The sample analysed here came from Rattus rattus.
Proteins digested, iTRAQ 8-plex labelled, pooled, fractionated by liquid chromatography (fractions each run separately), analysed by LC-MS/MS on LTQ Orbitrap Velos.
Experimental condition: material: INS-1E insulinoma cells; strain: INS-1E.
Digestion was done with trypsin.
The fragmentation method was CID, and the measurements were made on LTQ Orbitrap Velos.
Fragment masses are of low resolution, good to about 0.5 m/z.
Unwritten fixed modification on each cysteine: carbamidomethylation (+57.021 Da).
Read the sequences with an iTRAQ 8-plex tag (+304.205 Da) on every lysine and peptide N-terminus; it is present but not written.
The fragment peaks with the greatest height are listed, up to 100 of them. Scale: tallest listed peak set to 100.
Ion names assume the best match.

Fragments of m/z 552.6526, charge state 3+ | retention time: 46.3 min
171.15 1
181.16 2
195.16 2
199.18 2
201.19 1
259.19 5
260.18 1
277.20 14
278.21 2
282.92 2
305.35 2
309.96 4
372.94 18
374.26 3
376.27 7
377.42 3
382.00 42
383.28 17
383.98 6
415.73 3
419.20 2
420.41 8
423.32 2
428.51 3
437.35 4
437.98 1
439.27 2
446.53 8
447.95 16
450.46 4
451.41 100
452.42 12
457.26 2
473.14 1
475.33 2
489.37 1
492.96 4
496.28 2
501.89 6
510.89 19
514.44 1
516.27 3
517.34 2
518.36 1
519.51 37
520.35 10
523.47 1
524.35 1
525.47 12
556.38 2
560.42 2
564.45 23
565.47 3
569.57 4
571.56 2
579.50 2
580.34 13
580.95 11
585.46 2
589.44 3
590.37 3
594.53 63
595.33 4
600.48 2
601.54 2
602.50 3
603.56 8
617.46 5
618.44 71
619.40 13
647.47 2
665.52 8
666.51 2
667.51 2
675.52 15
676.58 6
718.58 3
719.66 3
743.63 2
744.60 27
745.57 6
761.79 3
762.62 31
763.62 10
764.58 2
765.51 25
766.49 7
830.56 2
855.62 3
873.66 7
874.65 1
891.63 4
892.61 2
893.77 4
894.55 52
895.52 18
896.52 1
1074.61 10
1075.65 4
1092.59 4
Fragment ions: y1 +K 451.41, y2 +I 564.45, y3 +T 665.52, y4 +P 762.62, y4 2+ 382.00, y5 +E 891.63, y5 2+ 446.53, y7 2+ +VM(ox) 569.57, b1 +D 420.41, b2 +V 519.51, b3 +V 618.44, b4 +M(ox) 765.51, b4 2+ 383.28, b5 +E 894.55, b5 2+ 447.95, b7 +PT 1092.59, b8 2+ +I 603.56, y4-H2O 744.60, y4-H2O 2+ 372.94, y5-H2O 873.66, y6-H2O 2+ 510.89, b7-H2O 1074.61, b8-H2O 2+ 594.53, y1 M+1 452.42, b2 M+1 520.35, y2 M+1 565.47, b3 M+1 619.40, y3 M+1 666.51, y4 M+1 763.62, b4 M+1 766.49, y5-H2O M+1 874.65, y5 M+1 892.61, b5 M+1 895.52, b7-H2O M+1 1075.65
Putative IDs:
#1 DVVM(ox)EPTIK, probability 99%
Modifications: oxidation on M4
Calculated monoisotopic mass: 1654.9425 Da
Share of listed intensity explained: 76%
Backbone bonds with an ion: 8 of 8
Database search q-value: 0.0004
Residues the ladder does not order: none